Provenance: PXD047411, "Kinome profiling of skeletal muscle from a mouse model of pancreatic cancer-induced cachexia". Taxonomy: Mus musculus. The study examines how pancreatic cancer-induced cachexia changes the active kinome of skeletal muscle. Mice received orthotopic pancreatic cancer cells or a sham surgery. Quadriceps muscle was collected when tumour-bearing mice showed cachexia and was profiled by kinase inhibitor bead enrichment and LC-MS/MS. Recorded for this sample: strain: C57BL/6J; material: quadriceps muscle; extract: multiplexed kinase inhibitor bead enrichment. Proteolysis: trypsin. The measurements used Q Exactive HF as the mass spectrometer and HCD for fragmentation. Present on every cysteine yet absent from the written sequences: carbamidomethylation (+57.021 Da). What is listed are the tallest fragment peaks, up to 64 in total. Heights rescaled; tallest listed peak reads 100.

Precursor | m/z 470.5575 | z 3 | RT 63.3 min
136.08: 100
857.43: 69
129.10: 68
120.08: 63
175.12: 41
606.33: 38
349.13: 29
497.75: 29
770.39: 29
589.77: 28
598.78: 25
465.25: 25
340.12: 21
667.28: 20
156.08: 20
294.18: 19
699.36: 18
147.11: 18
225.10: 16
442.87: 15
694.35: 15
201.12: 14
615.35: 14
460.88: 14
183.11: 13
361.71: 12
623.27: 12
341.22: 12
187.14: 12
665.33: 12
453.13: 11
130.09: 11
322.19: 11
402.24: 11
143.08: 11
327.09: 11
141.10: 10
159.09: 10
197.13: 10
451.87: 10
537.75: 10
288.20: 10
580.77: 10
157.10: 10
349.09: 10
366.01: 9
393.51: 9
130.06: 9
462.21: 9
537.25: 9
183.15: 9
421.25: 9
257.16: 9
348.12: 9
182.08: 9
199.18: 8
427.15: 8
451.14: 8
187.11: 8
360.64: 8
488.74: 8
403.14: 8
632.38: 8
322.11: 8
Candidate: GGVSDHSAFMFVR (0.99)
Modified residues: none | Monoisotopic mass: 1408.6558 Da | Cleavages seen: 7 of 12 | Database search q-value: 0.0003 | Order not shown by the fragments: G1-V3, S4-D5, F9-M10, F11-V12
Peak annotations: [(120.08, "imm(F)"), (175.12, "y1"), (257.16, "y2-NH3"), (322.11, "internal SDH-H2O"), (340.12, "internal SDH"), (421.25, "y3"), (427.15, "internal SDHS"), (488.74, "y8-H2O++"), (497.75, "y8++"), (589.77, "y10-H2O++"), (598.78, "y10++"), (699.36, "y5"), (770.39, "y6"), (857.43, "y7")]